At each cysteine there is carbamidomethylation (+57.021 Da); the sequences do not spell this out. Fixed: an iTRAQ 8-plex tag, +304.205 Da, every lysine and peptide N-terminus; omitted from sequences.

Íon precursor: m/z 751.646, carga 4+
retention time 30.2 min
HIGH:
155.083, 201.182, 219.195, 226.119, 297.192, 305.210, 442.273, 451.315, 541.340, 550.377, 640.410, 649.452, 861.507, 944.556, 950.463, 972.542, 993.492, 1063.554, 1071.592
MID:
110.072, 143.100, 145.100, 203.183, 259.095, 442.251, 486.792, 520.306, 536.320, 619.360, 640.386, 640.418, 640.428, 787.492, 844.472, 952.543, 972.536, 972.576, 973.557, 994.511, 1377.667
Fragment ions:
- y1 +K, 451.315
- y7, 993.492
- b2 +SQ, 520.306
- b3 +V, 619.360
- b6 +ESD, 950.463
- b7 +L, 1063.554
- b10 +EQG, 1377.667
- whole tag, 305.210
Assignment: SQVESDLEQGVPGAVPIPSDDAGK (90%)
Monoisotopic mass: 3002.5658 Da | Share of listed intensity explained: 24% | Bonds covered: 7 of 23 | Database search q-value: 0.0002 | Observed mass: 3002.555 Da | Stretches of unproven order: S1-Q2, E4-D6, E8-G10, V11-I17, P18-G23

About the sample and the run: This sample is of Arachis hypogaea origin. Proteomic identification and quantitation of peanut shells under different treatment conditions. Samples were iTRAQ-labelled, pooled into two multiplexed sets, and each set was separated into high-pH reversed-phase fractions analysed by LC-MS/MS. Protease: trypsin. Run on TripleTOF 5600.